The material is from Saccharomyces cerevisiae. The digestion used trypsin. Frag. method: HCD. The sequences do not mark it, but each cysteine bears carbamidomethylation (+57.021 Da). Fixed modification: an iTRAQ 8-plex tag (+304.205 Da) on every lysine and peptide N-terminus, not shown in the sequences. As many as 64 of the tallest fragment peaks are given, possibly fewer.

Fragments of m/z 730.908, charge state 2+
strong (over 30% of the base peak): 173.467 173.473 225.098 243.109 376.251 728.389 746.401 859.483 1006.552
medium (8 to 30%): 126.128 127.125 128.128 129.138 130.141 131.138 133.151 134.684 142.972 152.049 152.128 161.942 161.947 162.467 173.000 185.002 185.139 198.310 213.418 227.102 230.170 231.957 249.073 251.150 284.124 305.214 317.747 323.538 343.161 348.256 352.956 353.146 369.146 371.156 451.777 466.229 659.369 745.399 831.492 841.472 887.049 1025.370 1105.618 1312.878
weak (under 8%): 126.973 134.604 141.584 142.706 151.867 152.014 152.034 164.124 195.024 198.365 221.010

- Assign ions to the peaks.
  243.109 y2 +HS, 376.251 b1 +A, 659.369 b4 +PEG, 746.401 b5 +S, 859.483 b6 +I, 1006.552 b7 +F, 1105.618 b8 +V, 225.098 y2-H2O, 728.389 b5-H2O, 841.472 b6-H2O, 348.256 a1, 831.492 a6, 284.124 internal PEG, 371.156 internal PEGS, 305.214 intact tag

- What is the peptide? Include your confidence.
  1) APEGSIFVLHS, strong

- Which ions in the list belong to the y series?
  y2.

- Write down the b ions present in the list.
  b1, b4, b5, b6, b7 and b8.

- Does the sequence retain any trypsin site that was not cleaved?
  It has none.

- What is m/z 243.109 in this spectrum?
  m/z 243.109 is y2: the last 2 residues (HS), charge 1+.